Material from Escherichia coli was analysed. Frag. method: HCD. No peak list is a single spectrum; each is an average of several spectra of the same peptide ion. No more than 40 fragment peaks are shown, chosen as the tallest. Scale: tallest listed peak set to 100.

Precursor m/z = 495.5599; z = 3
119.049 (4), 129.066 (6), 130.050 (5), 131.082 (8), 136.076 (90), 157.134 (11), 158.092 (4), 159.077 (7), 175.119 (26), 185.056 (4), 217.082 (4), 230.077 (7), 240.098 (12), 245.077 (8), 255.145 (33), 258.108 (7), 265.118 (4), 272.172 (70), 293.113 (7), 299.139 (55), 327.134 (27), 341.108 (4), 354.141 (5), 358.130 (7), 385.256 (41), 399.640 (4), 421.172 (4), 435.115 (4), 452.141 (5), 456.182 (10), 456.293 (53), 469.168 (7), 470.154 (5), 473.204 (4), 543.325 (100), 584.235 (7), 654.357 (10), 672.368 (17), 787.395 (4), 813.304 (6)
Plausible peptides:
  YYEQNDESALPR [99%]
Monoisotopic mass: 1483.6579 Da; Bonds covered: 9 of 11; Protein: Dihydroxy-acid dehydratase (ilvD, P05791); Residues: 246-257; Stretches of unproven order: E3-Q4
Annotation: 175.119 y1+ | 272.172 y2+ | 385.256 y3+ | 456.293 y4+ | 543.325 y5+ | 672.368 y6+ | 787.395 y7+ | 327.134 b2+ | 584.235 b4+ | 813.304 b6+ | 158.092 y1-NH3+ | 255.145 y2-NH3+ | 654.357 y6-H2O+ | 299.139 a2+ | 131.082 internal SA-CO | 159.077 internal SA | 217.082 internal ES | 230.077 internal ND | 240.098 internal EQ-H2O | 245.077 internal DE | 258.108 internal EQ | 265.118 internal YE-CO | 293.113 internal YE | 358.130 internal QND | 421.172 internal YEQ | 136.076 Imm-Y